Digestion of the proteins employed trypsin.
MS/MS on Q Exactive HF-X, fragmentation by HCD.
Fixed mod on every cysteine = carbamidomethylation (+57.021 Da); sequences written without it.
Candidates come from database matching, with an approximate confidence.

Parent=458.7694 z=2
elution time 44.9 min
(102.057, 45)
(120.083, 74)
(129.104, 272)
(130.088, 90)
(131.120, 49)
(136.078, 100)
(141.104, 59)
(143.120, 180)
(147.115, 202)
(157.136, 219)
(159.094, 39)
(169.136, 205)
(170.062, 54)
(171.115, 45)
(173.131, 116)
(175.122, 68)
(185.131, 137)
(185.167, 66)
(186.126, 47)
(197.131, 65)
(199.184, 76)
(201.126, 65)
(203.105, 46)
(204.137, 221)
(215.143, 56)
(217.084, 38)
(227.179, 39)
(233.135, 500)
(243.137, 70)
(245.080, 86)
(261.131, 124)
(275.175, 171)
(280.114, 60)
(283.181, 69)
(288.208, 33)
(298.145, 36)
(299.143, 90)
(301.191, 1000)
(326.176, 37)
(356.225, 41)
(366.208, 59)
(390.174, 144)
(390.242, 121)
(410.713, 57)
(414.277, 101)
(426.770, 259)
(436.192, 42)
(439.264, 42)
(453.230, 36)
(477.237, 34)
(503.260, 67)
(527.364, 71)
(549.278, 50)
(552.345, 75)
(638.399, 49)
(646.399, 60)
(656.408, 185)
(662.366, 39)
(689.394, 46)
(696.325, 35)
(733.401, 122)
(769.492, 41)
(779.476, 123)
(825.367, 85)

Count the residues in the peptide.
8 residues.

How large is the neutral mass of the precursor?
That works out to 915.524 Da: (m/z − 1.00728) × 2.

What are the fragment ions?
mz,ion
301.191,y3
233.135,a2
129.104,y1-H2O
426.770,precursor-CH4SO(2+)
204.137,y2
147.115,y1
656.408,y6
390.174,b3
261.131,b2
414.277,y4
130.088,y1-NH3
199.184,int(LL-CO)
552.345,b5-CH4SO
527.364,y5
243.137,int(IE)
283.181,y3-H2O
503.260,b4
197.131,b2-CH4SO
215.143,int(IE-CO)
638.399,y6-H2O
186.126,y2-H2O
102.057,immonium E
439.264,b4-CH4SO
356.225,int(IEL)
769.492,y7
227.179,int(LL)
326.176,b3-CH4SO

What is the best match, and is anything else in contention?
1) M(ox)IELLPGK (very high)

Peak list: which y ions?
y1, y2, y3, y4, y5, y6 and y7.

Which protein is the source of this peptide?
Peroxiredoxin (CNY62_01200, A0A1D2LUM2, Brochothrix thermosphacta), residues 1 to 8; number of other genes with the same peptide: 1.

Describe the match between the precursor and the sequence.
With a calculated m/z of 458.7622, the error comes to +15.6 ppm.

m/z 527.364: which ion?
At m/z 527.364 the ion is y5, which denotes the last 5 residues (LLPGK), charge 1+.